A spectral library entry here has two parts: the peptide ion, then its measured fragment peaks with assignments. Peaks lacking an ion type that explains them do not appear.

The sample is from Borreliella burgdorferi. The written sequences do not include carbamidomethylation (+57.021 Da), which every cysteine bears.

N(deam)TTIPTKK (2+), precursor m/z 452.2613
84.081 [27] <imm. K-NH3>
86.097 [27] <imm. L/I>
129.102 [48] <y1-H2O>
130.086 [11] <y1-NH3>
147.113 [18] <y1>
181.097 [9] <int(PT-H2O)>
187.144 [10] <int(TI-CO)>
189.087 [18] <a2>
199.072 [10] <b2-H2O>
199.108 [7] <int(PT)>
215.139 [5] <int(TI)>
217.082 [16] <b2>
230.150 [7] <int(TK)>
275.208 [16] <y2>
300.120 [38] <b3-H2O>
318.130 [10] <b3>
327.203 [21] <int(PTK)>
376.256 [4] <y3>
394.749 [3] <y7++>
413.203 [7] <b4-H2O>
455.299 [11] <y4-H2O>
473.309 [100] <y4>
586.394 [18] <y5>
687.441 [31] <y6>
Conf.: 99%

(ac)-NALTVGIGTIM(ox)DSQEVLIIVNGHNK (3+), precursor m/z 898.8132
110.071 [21] <imm. H>
129.102 [91] <y1-H2O>
130.087 [16] <y1-NH3>
147.113 [34] <y1>
240.135 [61] <int(TVG-H2O)>
258.145 [40] <int(TVG)>
261.156 [26] <y2>
398.215 [19] <y3>
455.236 [29] <y4>
569.281 [63] <y5>
668.349 [71] <y6>
781.433 [100] <y7>
894.516 [61] <y8>
1007.602 [78] <y9>
1106.666 [26] <y10>
1235.710 [25] <y11>
1346.746 [16] <y12-NH3>
1347.755 [18] <y12-NH3 isotope>
1363.771 [40] <y12>
1450.814 [20] <y13>
1451.800 [21] <y13 isotope>
Conf.: 99%